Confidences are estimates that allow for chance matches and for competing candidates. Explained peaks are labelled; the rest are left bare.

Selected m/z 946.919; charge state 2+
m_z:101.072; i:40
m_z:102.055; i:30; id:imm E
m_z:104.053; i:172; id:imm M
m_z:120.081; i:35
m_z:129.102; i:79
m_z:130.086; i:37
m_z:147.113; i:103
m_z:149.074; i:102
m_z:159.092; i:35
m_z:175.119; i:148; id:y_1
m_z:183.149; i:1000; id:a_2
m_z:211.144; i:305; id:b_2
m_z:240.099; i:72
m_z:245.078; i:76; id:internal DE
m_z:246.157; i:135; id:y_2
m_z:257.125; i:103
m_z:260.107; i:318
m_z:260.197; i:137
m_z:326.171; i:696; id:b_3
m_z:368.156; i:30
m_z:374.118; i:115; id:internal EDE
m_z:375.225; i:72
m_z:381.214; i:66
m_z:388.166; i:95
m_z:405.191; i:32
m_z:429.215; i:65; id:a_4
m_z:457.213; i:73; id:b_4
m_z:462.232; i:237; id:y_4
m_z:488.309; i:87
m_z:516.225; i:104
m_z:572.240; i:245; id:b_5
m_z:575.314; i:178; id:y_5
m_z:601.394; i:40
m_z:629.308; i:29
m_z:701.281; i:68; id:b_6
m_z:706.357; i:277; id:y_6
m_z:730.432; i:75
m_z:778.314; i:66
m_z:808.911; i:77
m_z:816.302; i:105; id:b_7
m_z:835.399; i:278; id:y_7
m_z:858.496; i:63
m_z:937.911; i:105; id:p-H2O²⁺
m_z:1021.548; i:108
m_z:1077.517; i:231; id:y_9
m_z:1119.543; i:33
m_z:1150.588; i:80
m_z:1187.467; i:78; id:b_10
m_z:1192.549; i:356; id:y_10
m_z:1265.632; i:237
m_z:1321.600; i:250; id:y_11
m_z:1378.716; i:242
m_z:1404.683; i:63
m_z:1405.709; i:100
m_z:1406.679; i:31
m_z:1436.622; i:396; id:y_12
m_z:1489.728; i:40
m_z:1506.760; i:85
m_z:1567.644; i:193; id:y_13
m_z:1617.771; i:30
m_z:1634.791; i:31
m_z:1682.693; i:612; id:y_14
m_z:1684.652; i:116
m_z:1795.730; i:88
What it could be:
1) PIDMDEDELEMLSEAR, confident
Share of listed intensity explained: 67%; Cleavages seen: 12 of 15; Species: Homo sapiens; Observed mass: 1891.823 Da

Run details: Taxon: Homo sapiens. The sample: material: cell line. Ion dissociation was performed by HCD.